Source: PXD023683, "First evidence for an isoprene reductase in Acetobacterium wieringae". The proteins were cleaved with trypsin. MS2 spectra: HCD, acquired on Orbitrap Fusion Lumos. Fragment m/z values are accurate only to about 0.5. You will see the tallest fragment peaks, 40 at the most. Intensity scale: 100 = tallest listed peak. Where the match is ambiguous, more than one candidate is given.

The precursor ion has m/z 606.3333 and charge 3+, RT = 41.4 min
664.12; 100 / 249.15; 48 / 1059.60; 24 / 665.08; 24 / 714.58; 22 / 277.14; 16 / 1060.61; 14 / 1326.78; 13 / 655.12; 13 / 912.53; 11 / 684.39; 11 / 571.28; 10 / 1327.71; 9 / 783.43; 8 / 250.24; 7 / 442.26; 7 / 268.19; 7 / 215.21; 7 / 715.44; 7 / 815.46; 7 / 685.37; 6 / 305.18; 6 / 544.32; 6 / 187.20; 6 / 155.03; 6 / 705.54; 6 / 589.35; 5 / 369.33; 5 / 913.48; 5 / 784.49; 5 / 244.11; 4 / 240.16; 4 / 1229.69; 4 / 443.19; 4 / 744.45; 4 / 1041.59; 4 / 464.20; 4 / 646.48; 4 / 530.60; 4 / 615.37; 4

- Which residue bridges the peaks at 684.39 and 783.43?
  The difference is 99.04, which corresponds to valine (V), residue mass 99.07.

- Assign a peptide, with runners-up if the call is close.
  YIITPGIFEVLEHTGK - near certain, 99%

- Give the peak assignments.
  664.12 y12++, 249.15 a2, 1059.60 y9, 714.58 y13++, 277.14 b2, 1060.61 y9 isotope, 1326.78 y12, 655.12 y12-H2O++, 912.53 y8, 684.39 y6, 571.28 y5, 1327.71 y12 isotope, 783.43 y7, 442.26 y4, 305.18 y3, 187.20 y2-NH3, 705.54 y13-H2O++, 913.48 y8 isotope, 784.49 y7 isotope, 1229.69 y11, 1041.59 y9-H2O

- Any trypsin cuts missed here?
  No site was missed.

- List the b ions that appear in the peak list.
  b2.